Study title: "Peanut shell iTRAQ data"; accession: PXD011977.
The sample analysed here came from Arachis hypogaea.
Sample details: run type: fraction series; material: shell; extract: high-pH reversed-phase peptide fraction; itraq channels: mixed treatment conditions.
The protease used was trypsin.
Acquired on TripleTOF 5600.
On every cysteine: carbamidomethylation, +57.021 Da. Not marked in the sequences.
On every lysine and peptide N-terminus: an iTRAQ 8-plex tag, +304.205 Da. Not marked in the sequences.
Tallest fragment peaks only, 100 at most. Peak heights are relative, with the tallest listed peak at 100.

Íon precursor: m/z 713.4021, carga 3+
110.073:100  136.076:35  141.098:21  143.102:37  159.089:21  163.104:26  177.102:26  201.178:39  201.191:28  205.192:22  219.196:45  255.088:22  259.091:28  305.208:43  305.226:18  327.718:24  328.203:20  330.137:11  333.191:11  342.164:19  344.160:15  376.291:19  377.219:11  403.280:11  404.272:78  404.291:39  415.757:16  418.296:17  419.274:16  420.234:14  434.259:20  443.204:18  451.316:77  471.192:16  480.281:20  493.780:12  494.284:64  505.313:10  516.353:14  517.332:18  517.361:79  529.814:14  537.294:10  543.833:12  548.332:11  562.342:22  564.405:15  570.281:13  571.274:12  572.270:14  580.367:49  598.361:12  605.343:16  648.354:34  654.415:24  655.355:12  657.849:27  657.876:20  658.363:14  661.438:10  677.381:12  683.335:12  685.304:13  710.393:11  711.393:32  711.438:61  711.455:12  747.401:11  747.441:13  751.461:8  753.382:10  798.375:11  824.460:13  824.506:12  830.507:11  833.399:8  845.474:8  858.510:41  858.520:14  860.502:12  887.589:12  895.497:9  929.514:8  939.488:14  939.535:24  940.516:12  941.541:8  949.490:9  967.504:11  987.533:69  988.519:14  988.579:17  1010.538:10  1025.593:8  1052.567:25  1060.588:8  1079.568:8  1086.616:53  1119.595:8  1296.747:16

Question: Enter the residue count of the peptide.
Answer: It contains 13 residues.

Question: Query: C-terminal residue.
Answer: Lysine, written K.

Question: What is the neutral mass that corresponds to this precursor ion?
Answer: First m/z − 1.00728, then × 3: 2137.184 Da.

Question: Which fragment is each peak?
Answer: [(110.07, "imm H"), (517.36, "b2"), (404.27, "b1"), (451.32, "y1"), (987.53, "b6"), (494.28, "b6++"), (711.44, "b4"), (1086.62, "b7"), (580.37, "y2"), (858.51, "b5"), (711.39, "y3"), (327.72, "b3++"), (654.42, "b3"), (562.34, "y2-H2O"), (657.88, "b9++"), (376.29, "a1"), (1296.75, "b9-H2O")]

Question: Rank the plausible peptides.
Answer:
#1 VIHGFEVLDLMEK (0.99)

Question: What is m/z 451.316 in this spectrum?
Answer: m/z 451.316 corresponds to y1, i.e. the last residue (K), charge 1+.

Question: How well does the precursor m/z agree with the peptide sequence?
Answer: The theoretical value, m/z 713.4095, yields a relative error of -10.4 ppm.

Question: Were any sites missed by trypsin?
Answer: No.

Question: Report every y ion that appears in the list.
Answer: y1, y2 and y3.